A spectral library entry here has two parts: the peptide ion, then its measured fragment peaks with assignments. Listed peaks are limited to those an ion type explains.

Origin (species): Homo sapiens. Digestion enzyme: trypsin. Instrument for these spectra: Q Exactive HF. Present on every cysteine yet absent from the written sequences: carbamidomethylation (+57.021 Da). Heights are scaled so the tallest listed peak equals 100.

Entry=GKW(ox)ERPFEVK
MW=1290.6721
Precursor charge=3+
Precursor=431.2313
m/z = 101.11; i = 2; assignment = imm(K),
m/z = 102.06; i = 4; assignment = imm(E),
m/z = 112.09; i = 2; assignment = imm(R-NH3),
m/z = 120.08; i = 12; assignment = imm(F),
m/z = 129.10; i = 100; assignment = y1-H2O,
m/z = 130.09; i = 22; assignment = y1-NH3,
m/z = 147.11; i = 27; assignment = y1,
m/z = 169.10; i = 7; assignment = b2-NH3,
m/z = 186.12; i = 9; assignment = b2,
m/z = 228.17; i = 2; assignment = y2-H2O,
m/z = 246.18; i = 15; assignment = y2,
m/z = 337.18; i = 1; assignment = b5^2+,
m/z = 374.17; i = 2; assignment = int PFE,
m/z = 452.75; i = 2; assignment = y7^2+,
m/z = 459.23; i = 1; assignment = b7^2+,
m/z = 470.22; i = 1; assignment = int W(ox)ER-H2O,
m/z = 488.22; i = 2; assignment = int W(ox)ER,
m/z = 523.76; i = 1; assignment = b8^2+,
m/z = 524.26; i = 1; assignment = b8^2+ 13C,
m/z = 530.27; i = 2; assignment = int ERPF,
m/z = 544.78; i = 6; assignment = y8-H2O^2+,
m/z = 553.79; i = 4; assignment = y8^2+,
m/z = 619.34; i = 3; assignment = y5,
m/z = 775.45; i = 1; assignment = y6,
m/z = 904.48; i = 1; assignment = y7,
m/z = 1046.51; i = 1; assignment = b8
$$$$
Certainty: fairly high